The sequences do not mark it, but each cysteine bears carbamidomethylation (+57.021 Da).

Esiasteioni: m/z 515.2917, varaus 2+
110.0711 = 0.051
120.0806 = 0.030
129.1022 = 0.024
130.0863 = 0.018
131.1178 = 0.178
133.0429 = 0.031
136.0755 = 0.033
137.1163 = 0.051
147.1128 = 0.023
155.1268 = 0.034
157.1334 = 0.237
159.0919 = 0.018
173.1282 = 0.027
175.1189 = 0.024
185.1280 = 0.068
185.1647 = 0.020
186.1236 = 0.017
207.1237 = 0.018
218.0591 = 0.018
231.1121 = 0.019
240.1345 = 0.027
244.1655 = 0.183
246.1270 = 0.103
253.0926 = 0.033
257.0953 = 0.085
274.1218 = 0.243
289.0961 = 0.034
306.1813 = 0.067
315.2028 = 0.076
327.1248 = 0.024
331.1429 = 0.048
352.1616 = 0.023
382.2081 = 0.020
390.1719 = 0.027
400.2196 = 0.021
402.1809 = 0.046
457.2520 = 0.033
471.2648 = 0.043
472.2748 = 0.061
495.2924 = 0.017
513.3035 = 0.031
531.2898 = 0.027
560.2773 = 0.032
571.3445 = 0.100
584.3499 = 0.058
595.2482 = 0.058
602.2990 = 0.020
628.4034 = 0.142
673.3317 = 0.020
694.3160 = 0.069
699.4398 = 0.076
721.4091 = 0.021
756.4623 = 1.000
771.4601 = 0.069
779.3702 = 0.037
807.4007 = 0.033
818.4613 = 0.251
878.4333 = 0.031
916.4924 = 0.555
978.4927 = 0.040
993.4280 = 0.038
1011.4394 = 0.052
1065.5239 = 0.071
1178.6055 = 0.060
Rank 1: LCGAISLAPK [almost certain, 99%]
Molecular formula: C45H80N12O13S
Theoretical neutral mass: 1028.5689 Da
Bonds covered: 8 of 9
Protein: Programmed cell death protein 1 (PDCD1, Q15116)
Precursor neutral mass: 1028.569 Da
Cleavage: one end was not made by the enzyme
Order not fixed by the main ion series: I5-S6
Peak labels:
y1-H2O 129.1022
y1-NH3 130.0863
immonium C(cam) 133.0429
y1 147.1128
internal AI-CO 157.1334
internal AI 185.1280
internal CG 218.0591
y2 244.1655
a2 246.1270
b2 274.1218
internal CGA 289.0961
y3 315.2028
b3 331.1429
b4 402.1809
b6 602.2990
y6 628.4034
y7 699.4398
y8 756.4623
y9 916.4924

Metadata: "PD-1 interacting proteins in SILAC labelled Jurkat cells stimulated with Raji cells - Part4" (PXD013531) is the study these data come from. This sample is of Homo sapiens origin. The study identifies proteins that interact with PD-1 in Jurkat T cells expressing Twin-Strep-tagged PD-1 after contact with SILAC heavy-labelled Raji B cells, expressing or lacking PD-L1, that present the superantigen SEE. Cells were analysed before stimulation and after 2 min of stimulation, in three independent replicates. Conditions of this sample: strain: Jurkat T cells with heavy-labelled Raji B cells; material: PD-1-OST affinity-purified complexes from cell lysate; extract: Strep-Tactin affinity purification. Digestion: trypsin. The instrument used was Orbitrap Fusion Lumos. Note that fragments of known charge are reported as if singly charged.